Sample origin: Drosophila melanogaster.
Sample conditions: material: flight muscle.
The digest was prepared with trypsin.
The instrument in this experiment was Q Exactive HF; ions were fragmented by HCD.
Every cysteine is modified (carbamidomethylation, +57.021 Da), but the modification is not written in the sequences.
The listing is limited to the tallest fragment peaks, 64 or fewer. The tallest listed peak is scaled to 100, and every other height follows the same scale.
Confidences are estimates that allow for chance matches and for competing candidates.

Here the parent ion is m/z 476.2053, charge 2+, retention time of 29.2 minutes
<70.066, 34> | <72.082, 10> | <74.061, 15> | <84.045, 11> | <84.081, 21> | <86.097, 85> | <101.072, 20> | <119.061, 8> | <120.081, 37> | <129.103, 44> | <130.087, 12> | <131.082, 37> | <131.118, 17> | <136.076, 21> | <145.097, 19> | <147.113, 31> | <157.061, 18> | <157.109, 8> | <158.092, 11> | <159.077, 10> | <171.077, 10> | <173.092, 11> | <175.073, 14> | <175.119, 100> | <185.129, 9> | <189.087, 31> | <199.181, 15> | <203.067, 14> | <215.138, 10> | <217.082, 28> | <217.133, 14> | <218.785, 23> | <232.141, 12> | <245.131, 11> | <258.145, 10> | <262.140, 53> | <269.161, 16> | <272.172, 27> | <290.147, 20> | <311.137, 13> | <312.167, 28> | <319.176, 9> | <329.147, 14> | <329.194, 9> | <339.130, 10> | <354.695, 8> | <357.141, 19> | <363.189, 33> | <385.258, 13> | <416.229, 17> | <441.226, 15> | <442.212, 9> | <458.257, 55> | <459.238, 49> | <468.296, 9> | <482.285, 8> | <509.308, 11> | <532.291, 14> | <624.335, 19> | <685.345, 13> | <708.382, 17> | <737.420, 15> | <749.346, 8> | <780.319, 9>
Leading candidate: SDGCM[Oxidation]LPR - 0.99
Monoisotopic mass: 950.3950 Da; Error: +1.1 ppm; Intensity explained: 27%; Backbone bonds with an ion: 5 of 7; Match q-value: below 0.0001; Residues whose order the peaks leave open: S1-D2, G3-C4
Fragment assignments:
<70.066, 34> imm. P | <72.082, 10> ? | <74.061, 15> ? | <84.045, 11> ? | <84.081, 21> ? | <86.097, 85> imm. L/I | <101.072, 20> ? | <119.061, 8> ? | <120.081, 37> ? | <129.103, 44> ? | <130.087, 12> ? | <131.082, 37> ? | <131.118, 17> ? | <136.076, 21> ? | <145.097, 19> ? | <147.113, 31> ? | <157.061, 18> ? | <157.109, 8> y1-18 | <158.092, 11> y1-17 | <159.077, 10> ? | <171.077, 10> ? | <173.092, 11> ? | <175.073, 14> a2 | <175.119, 100> y1 | <185.129, 9> ? | <189.087, 31> ? | <199.181, 15> ? | <203.067, 14> b2 | <215.138, 10> ? | <217.082, 28> ? | <217.133, 14> ? | <218.785, 23> ? | <232.141, 12> ? | <245.131, 11> ? | <258.145, 10> ? | <262.140, 53> ? | <269.161, 16> ? | <272.172, 27> y2 | <290.147, 20> ? | <311.137, 13> ? | <312.167, 28> ? | <319.176, 9> ? | <329.147, 14> ? | <329.194, 9> ? | <339.130, 10> ? | <354.695, 8> ? | <357.141, 19> ? | <363.189, 33> ? | <385.258, 13> y3 | <416.229, 17> ? | <441.226, 15> ? | <442.212, 9> ? | <458.257, 55> ? | <459.238, 49> ? | <468.296, 9> y4-64 | <482.285, 8> ? | <509.308, 11> ? | <532.291, 14> y4 | <624.335, 19> ? | <685.345, 13> y6-64 | <708.382, 17> ? | <737.420, 15> ? | <749.346, 8> y6 | <780.319, 9> ?